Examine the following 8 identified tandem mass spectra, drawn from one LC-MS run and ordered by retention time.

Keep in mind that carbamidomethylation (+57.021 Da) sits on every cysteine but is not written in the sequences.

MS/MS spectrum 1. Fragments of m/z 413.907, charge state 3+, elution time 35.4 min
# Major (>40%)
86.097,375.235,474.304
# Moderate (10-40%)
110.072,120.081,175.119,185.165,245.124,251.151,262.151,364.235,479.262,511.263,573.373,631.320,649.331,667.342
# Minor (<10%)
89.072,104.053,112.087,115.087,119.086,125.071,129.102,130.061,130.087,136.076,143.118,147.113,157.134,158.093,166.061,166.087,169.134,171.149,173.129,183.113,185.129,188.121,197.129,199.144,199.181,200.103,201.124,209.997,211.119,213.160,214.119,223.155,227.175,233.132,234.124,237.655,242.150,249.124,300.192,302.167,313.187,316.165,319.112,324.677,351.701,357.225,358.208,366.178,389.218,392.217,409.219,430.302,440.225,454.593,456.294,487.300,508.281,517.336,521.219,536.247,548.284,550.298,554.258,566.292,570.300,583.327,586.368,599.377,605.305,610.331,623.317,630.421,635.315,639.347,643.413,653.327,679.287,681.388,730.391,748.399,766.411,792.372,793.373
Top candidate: LHLDSTVVLSR
Posterior probability: 0.99
Molecular formula: C54H94N16O17
Bond coverage: 9 of 10
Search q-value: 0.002
Fragment matches: 175.119 y1, 262.151 y2, 375.235 y3, 188.121 y3 2+, 474.304 y4, 237.655 y4 2+, 573.373 y5, 251.151 b2, 364.235 b3, 479.262 b4, 566.292 b5, 667.342 b6, 766.411 b7, 158.093 y1-NH3, 245.124 y2-NH3, 357.225 y3-H2O, 358.208 y3-NH3, 456.294 y4-H2O, 548.284 b5-H2O, 649.331 b6-H2O, 748.399 b7-H2O, 223.155 a2, 639.347 a6, 171.149 int(VV-CO), 173.129 int(TV-CO), 183.113 int(TV-H2O), 185.165 int(VL-CO), 199.144 int(VV), 201.124 int(TV), 213.160 int(VL), 300.192 int(TVV), 366.178 int(HLD), 86.097 imm. L/I, 110.072 imm. H, 112.087 imm. R-NH3

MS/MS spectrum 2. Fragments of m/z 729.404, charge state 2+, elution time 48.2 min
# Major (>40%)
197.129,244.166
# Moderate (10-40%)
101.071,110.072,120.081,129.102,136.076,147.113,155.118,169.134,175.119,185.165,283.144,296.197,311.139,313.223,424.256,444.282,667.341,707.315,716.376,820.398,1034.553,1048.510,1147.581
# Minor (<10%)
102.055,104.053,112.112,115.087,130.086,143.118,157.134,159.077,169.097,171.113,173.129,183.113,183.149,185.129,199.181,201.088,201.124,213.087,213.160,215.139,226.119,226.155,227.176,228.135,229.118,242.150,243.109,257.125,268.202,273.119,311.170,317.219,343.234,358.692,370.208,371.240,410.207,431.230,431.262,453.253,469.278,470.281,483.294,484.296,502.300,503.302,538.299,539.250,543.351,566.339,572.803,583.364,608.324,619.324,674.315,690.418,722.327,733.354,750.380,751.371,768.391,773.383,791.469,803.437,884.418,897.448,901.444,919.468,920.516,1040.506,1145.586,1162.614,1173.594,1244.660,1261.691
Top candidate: [Delta:H(2)C(2)]-IGVQNETFVTVPK
Posterior probability: 0.90
Bond coverage: 11 of 12
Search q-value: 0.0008
Fragment matches: 147.113 y1, 244.166 y2, 343.234 y3, 444.282 y4, 543.351 y5, 690.418 y6, 791.469 y7, 920.516 y8, 1034.553 y9, 1162.614 y10, 1261.691 y11, 197.129 b2, 296.197 b3, 424.256 b4, 538.299 b5, 667.341 b6, 768.391 b7, 129.102 y1-H2O, 130.086 y1-NH3, 226.155 y2-H2O, 1145.586 y10-NH3, 572.803 y10-H2O 2+, 1244.660 y11-NH3, 750.380 b7-H2O, 897.448 b8-H2O, 112.112 a1, 169.134 a2, 268.202 a3, 173.129 int(VT-CO), 183.113 int(VT-H2O), 201.124 int(VT), 228.135 int(VQ), 243.109 int(QN), 101.071 imm. Q, 102.055 imm. E, 120.081 imm. F

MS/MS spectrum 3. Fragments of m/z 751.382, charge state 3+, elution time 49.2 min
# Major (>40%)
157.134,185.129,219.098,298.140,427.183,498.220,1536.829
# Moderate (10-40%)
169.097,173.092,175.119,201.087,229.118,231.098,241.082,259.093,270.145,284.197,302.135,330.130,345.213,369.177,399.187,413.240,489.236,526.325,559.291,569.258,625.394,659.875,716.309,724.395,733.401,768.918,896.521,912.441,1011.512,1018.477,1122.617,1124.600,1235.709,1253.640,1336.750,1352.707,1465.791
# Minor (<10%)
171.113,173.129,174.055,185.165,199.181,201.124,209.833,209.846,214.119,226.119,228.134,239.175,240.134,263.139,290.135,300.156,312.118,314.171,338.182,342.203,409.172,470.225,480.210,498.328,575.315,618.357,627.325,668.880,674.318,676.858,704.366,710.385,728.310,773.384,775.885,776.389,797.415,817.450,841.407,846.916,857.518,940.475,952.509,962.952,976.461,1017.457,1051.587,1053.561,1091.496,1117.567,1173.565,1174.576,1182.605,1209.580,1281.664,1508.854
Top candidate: ALVELVDRPEITEAPAEEAAE
Posterior probability: 0.99
Molecular formula: C97H158N24O37
Bond coverage: 14 of 20
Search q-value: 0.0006
Fragment matches: 219.098 y2, 290.135 y3, 716.309 y7, 185.129 b2, 284.197 b3, 413.240 b4, 526.325 b5, 625.394 b6, 896.521 b8, 1122.617 b10, 1235.709 b11, 618.357 b11 2+, 1336.750 b12, 668.880 b12 2+, 1465.791 b13, 733.401 b13 2+, 1536.829 b14, 768.918 b14 2+, 817.450 b15 2+, 201.087 y2-H2O, 976.461 y18-NH3 2+, 659.875 b12-H2O 2+, 724.395 b13-H2O 2+, 157.134 a2, 498.328 a5, 169.097 int(AP), 201.124 int(VE-CO), 229.118 int(VE), 231.098 int(TE), 240.134 int(APA), 241.082 int(EE-H2O), 259.093 int(EE), 298.140 int(EAP), 302.135 int(TEA), 312.118 int(AEE-H2O), 330.130 int(AEE), 342.203 int(LVE), 369.177 int(EAPA), 399.187 int(TEAP), 427.183 int(PAEE), 498.220 int(PAEEA), 569.258 int(PAEEAA)

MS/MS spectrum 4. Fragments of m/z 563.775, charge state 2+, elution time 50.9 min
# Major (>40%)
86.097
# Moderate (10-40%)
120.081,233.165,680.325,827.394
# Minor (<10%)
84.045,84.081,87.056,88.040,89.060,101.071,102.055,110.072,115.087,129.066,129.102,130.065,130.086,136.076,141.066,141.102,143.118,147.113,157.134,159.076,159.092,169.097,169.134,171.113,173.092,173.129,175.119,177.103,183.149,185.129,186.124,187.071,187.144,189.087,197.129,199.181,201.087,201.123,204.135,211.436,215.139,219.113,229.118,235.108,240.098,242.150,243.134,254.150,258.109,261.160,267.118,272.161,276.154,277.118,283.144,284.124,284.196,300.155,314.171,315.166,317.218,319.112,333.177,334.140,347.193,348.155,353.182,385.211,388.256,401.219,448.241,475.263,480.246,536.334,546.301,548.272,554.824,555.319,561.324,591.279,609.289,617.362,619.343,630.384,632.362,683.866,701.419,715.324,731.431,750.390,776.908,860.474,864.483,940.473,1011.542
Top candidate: ADLFAEFEGK
Posterior probability: 0.99
Molecular formula: C52H75N11O17
Bond coverage: 8 of 9
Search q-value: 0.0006
Fragment matches: 147.113 y1, 204.135 y2, 333.177 y3, 480.246 y4, 609.289 y5, 680.325 y6, 827.394 y7, 940.473 y8, 187.071 b2, 300.155 b3, 129.102 y1-H2O, 130.086 y1-NH3, 186.124 y2-H2O, 315.166 y3-H2O, 591.279 y5-H2O, 159.076 a2, 272.161 a3, 173.092 int(AE-CO), 201.087 int(AE), 201.123 int(DL-CO), 219.113 int(FA), 229.118 int(DL), 233.165 int(LF-CO), 261.160 int(LF), 277.118 int(EF), 334.140 int(FEG), 348.155 int(FAE), 84.045 imm. E-H2O, 84.081 imm. K-NH3, 86.097 imm. L/I, 88.040 imm. D, 102.055 imm. E, 120.081 imm. F

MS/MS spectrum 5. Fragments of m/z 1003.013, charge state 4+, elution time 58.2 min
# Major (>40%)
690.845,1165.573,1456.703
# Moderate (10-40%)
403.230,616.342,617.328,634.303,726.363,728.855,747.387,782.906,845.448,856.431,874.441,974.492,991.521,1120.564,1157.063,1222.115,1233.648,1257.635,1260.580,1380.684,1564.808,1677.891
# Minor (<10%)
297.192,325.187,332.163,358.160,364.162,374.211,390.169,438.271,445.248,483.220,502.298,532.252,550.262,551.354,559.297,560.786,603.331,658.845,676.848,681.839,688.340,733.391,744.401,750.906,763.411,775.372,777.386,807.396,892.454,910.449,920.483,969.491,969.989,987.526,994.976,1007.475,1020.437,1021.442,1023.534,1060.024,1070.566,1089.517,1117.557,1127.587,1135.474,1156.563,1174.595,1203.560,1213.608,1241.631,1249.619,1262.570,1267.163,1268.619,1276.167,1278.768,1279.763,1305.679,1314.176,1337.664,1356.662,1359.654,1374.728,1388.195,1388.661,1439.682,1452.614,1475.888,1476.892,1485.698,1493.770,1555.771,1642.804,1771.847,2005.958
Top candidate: LDEIQAHLAELM[Oxidation]LAIPNLPHESVPVGNDETQNVEVR as its M+2 isotope
Posterior probability: 0.99
Molecular formula: C173H280N48O59S
Bond coverage: 26 of 35
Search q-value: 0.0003
Fragment matches: 403.230 y3, 502.298 y4, 616.342 y5, 744.401 y6, 845.448 y7, 974.492 y8, 1089.517 y9, 1203.560 y10, 1260.580 y11, 1359.654 y12, 1456.703 y13, 728.855 y13 2+, 1555.771 y14, 1642.804 y15, 1771.847 y16, 2005.958 y18, 1060.024 y19 2+, 1165.573 y21 2+, 777.386 y21 3+, 1222.115 y22 2+, 1257.635 y23 2+, 1314.176 y24 2+, 358.160 b3, 807.396 b7, 920.483 b8, 991.521 b9, 1120.564 b10, 560.786 b10 2+, 1233.648 b11, 617.328 b11 2+, 1380.684 b12, 690.845 b12 2+, 1493.770 b13, 747.387 b13 2+, 1564.808 b14, 782.906 b14 2+, 1677.891 b15, 1276.167 b23 2+, 1439.682 y13-NH3, 994.976 y18-NH3 2+, 1156.563 y21-H2O 2+, 1157.063 y21-NH3 2+, 1213.608 y22-NH3 2+, 681.839 b12-H2O 2+, 1174.595 b21-NH3 2+, 1267.163 b23-H2O 2+, 325.187 int(IPN), 332.163 int(M[Oxidation]LA), 364.162 int(PHE), 374.211 int(LM[Oxidation]L), 390.169 int(ELM[Oxidation]), 438.271 int(IPNL), 445.248 int(LM[Oxidation]LA), 483.220 int(PVGND), 550.262 int(PHESV), 559.297 int(PNLPH), 688.340 int(PNLPHE)

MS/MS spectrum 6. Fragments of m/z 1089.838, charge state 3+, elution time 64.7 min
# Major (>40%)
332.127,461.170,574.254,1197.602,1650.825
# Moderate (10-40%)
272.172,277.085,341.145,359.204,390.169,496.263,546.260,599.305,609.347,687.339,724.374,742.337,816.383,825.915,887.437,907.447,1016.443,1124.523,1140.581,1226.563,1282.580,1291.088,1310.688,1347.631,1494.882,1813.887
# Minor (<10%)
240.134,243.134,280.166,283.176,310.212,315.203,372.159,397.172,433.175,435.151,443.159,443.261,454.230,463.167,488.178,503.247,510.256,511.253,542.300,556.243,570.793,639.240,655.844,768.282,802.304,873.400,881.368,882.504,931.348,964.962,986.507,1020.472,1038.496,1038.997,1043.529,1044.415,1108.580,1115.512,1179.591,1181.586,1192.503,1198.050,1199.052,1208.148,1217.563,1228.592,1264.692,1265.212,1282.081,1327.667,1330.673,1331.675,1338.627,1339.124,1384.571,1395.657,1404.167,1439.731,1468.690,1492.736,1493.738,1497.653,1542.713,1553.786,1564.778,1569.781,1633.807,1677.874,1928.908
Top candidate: [Delta:H(2)C(2)]-SAM[Oxidation]ELLEGFGDFDYPNEIGPGVYDIHSPR
Posterior probability: 0.90
Bond coverage: 23 of 28
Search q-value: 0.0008
Fragment matches: 272.172 y2, 359.204 y3, 496.263 y4, 609.347 y5, 724.374 y6, 887.437 y7, 986.507 y8, 1043.529 y9, 1140.581 y10, 570.793 y10 2+, 1197.602 y11, 599.305 y11 2+, 1310.688 y12, 655.844 y12 2+, 1439.731 y13, 1650.825 y15, 825.915 y15 2+, 1813.887 y16, 907.447 y16 2+, 1928.908 y17, 964.962 y17 2+, 1038.496 y18 2+, 1124.523 y20 2+, 1198.050 y21 2+, 1226.563 y22 2+, 1291.088 y23 2+, 1347.631 y24 2+, 1404.167 y25 2+, 1468.690 y26 2+, 332.127 b3, 461.170 b4, 574.254 b5, 687.339 b6, 816.383 b7, 873.400 b8, 1020.472 b9, 1179.591 y11-H2O, 1633.807 y15-NH3, 1115.512 y20-H2O 2+, 1217.563 y22-H2O 2+, 1282.081 y23-H2O 2+, 1282.580 y23-NH3 2+, 1338.627 y24-H2O 2+, 1339.124 y24-NH3 2+, 1395.657 y25-NH3 2+, 397.172 b4-CH4SO, 443.159 b4-H2O, 510.256 b5-CH4SO, 556.243 b5-H2O, 433.175 a4, 546.260 a5, 243.134 int(EL), 277.085 int(M[Oxidation]E), 341.145 int(PNE), 372.159 int(M[Oxidation]EL-H2O), 390.169 int(M[Oxidation]EL), 435.151 int(GDFD), 454.230 int(PNEI), 511.253 int(PNEIG), 1038.997 y18 2+ isotope

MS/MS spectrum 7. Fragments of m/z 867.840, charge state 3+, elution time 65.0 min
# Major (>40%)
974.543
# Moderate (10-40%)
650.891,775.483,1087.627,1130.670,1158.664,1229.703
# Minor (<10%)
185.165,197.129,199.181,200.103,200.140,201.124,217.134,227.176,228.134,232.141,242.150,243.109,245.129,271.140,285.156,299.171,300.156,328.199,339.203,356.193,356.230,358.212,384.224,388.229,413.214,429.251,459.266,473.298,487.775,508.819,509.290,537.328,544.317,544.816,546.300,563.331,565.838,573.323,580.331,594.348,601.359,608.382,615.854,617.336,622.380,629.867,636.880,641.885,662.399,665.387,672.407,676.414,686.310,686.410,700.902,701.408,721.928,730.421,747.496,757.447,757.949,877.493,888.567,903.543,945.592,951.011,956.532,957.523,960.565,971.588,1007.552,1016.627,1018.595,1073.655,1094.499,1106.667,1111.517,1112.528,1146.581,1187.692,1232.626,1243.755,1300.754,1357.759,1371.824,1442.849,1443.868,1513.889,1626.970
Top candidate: LLAGHALVIGAGGLGAAALPFLASAGVGR as its M+1 isotope
Posterior probability: 0.99
Molecular formula: C119H198N34O31
Bond coverage: 22 of 28
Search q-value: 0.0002
Fragment matches: 232.141 y2, 388.229 y4, 459.266 y5, 546.300 y6, 617.336 y7, 730.421 y8, 877.493 y9, 974.543 y10, 487.775 y10 2+, 1087.627 y11, 544.317 y11 2+, 1158.664 y12, 1229.703 y13, 1357.759 y15, 227.176 b2, 563.331 b6, 676.414 b7, 775.483 b8, 888.567 b9, 945.592 b10, 473.298 b10 2+, 1016.627 b11, 508.819 b11 2+, 1073.655 b12, 537.328 b12 2+, 1130.670 b13, 565.838 b13 2+, 1243.755 b14, 622.380 b14 2+, 650.891 b15 2+, 1371.824 b16, 686.410 b16 2+, 1442.849 b17, 721.928 b17 2+, 1513.889 b18, 757.447 b18 2+, 1626.970 b19, 956.532 y10-H2O, 957.523 y10-NH3, 641.885 b15-H2O 2+, 199.181 a2, 1300.754 prec 2+, 200.103 int(GAA), 217.134 int(PF-CO), 228.134 int(GGL), 242.150 int(LAG), 243.109 int(GAGG), 245.129 int(PF), 271.140 int(GAAA), 285.156 int(GGLG), 299.171 int(IGAG), 358.212 int(LPF), 429.251 int(ALPF), 544.816 y11 2+ isotope, 757.949 b18 2+ isotope

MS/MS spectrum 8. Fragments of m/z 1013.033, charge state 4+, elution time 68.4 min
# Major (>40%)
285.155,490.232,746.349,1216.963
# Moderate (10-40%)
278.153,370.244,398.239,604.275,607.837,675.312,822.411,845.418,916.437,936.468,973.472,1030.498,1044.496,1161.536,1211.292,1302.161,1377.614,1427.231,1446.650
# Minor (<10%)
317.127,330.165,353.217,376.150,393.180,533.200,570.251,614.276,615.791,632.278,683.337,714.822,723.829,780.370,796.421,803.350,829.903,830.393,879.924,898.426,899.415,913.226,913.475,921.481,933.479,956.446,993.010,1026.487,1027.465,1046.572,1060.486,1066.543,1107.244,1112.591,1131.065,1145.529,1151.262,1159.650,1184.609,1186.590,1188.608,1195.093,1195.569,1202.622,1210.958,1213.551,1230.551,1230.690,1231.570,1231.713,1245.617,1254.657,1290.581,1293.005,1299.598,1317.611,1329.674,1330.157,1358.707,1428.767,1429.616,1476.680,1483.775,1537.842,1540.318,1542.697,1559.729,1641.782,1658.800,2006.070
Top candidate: AVNIPTDQQILHILTQEFIIDGQEDVREPIGMSGIR as its M+3 isotope
Posterior probability: 0.98
Molecular formula: C177H289N49O57S
Bond coverage: 18 of 35
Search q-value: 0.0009
Fragment matches: 607.837 y11 2+, 822.411 y15 2+, 879.924 y16 2+, 936.468 y17 2+, 993.010 y18 2+, 1066.543 y19 2+, 1131.065 y20 2+, 1195.093 y21 2+, 1245.617 y22 2+, 1302.161 y23 2+, 1358.707 y24 2+, 1427.231 y25 2+, 1483.775 y26 2+, 1540.318 y27 2+, 1112.591 y29 3+, 1184.609 y31 3+, 1216.963 y32 3+, 1254.657 y33 3+, 285.155 b3, 398.239 b4, 1186.590 y21-NH3 2+, 370.244 a4, 570.251 int(PTDQQ), 683.337 int(PTDQQI)

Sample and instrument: Biological source: Cupriavidus necator H16. Bead-beating lysis in urea/TEAB, DTT reduction, chloroacetamide alkylation, Lys-C and trypsin digestion, SPE cleanup; nanoLC C18 (50 cm) 90 min gradient on Q Exactive HF, data-dependent top-8 acquisition, label-free. Recorded for this sample: strain: H16 (DSM 428); genome: GCA_000009285.2; material: whole cells; setting: chemostat steady state; medium: minimal medium, ammonium limitation (fructose carbon source); dilution rate: 0.25 per hour. The proteins had been digested by trypsin. Instrument = Q Exactive HF; fragmentation = HCD.